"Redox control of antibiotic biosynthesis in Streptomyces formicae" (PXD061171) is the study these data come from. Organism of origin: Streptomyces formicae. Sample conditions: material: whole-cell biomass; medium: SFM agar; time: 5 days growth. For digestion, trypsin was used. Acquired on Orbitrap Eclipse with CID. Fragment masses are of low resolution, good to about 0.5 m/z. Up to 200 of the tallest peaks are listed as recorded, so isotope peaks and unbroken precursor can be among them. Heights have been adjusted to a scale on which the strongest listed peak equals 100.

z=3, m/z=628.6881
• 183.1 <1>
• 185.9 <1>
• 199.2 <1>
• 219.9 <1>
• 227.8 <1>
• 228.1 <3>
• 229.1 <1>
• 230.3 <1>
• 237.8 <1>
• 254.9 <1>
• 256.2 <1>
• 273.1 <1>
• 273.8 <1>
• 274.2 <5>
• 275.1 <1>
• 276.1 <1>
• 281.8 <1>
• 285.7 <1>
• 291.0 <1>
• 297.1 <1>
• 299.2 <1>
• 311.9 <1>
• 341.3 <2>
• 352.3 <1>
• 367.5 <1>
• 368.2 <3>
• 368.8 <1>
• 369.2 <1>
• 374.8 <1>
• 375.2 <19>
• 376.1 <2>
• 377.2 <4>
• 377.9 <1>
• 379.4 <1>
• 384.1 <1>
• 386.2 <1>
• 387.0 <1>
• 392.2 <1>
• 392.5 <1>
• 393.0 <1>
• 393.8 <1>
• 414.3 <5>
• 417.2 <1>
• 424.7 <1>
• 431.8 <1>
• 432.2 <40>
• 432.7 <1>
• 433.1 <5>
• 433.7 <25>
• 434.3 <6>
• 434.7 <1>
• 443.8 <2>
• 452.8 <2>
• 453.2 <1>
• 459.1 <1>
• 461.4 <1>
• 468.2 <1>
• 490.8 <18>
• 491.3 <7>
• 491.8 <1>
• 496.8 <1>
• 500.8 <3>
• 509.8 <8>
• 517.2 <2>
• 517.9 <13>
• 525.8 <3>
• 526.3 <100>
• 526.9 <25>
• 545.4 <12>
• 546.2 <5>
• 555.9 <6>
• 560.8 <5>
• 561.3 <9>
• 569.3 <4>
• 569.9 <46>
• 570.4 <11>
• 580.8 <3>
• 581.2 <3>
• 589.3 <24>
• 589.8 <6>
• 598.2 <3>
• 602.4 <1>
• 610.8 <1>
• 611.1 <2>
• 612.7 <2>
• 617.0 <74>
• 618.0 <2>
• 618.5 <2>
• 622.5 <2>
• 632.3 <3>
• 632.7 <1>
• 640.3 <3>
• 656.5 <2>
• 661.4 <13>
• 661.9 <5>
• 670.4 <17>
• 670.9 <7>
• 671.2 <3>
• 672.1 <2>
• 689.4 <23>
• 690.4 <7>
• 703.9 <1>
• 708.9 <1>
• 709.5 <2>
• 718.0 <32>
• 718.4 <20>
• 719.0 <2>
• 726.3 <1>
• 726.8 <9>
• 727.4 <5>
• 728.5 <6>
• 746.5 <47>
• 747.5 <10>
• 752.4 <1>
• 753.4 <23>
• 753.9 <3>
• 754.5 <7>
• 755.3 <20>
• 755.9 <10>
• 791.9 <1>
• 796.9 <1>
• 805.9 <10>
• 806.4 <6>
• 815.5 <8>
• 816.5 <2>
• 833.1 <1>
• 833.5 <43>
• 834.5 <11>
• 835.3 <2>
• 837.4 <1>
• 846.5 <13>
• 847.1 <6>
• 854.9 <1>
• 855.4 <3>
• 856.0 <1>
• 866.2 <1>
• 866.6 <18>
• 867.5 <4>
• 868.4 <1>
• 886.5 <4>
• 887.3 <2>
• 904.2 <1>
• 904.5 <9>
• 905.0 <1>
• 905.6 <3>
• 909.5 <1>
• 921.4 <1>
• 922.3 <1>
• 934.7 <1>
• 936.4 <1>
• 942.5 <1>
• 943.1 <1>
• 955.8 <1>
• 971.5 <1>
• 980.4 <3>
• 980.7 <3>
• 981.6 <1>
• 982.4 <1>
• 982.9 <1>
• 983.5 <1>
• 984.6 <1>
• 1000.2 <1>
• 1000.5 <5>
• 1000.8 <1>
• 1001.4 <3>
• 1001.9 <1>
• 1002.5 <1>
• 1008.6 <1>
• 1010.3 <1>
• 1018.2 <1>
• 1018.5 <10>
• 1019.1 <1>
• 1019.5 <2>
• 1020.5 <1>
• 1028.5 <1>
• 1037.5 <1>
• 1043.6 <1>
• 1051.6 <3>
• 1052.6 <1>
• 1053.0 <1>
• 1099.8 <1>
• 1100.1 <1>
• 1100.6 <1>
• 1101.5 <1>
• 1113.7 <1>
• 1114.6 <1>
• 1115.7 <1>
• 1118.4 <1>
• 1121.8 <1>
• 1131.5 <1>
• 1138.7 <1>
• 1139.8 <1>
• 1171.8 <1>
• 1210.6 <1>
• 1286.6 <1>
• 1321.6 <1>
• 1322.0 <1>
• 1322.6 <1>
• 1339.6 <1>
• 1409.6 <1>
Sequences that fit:
1) (tmtpro)-SFTLLNASGGSLGTVR (prob. 0.99)
PTMs: a TMTpro tag on the N-terminus | Formula: C76[13C]7H139N21[15N]2O26 | Calculated mass: 1883.0437 Da | Precursor mass error: -0.7 ppm | Intensity explained: 65% | Bonds covered: 13 of 15 | Measured neutral mass: 1883.042 Da | Order taken from the database: S1-T3
Ions assigned: 274.2: y2; 375.2: y3; 376.1: y3 M+1; 414.3: y4-H2O; 432.2: y4; 433.7: b5²⁺; 443.8: y10-H2O²⁺; 490.8: b6²⁺; 509.8: y11²⁺; 526.3: b7²⁺; 545.4: y5; 546.2: y5 M+1; 560.8: b8-H2O²⁺; 569.9: b8²⁺; 589.3: b9-H2O²⁺; 598.2: b9²⁺; 632.3: y6; 640.3: b3; 661.4: b11-H2O²⁺; 670.4: b11²⁺; 689.4: y7; 690.4: y7 M+1; 718.0: b12-H2O²⁺; 726.8: b12²⁺; 746.5: y8; 747.5: y8 M+1; 753.4: b4; 755.3: b13²⁺; 805.9: b14²⁺; 815.5: y9-H2O; 816.5: y9-H2O M+1; 833.5: y9; 834.5: y9 M+1; 846.5: b15-H2O²⁺; 855.4: b15²⁺; 866.6: b5; 867.5: b5 M+1; 886.5: y10-H2O; 887.3: y10-H2O M+1; 904.5: y10; 1000.5: y11-H2O; 1018.5: y11; 1051.6: b7; 1052.6: b7 M+1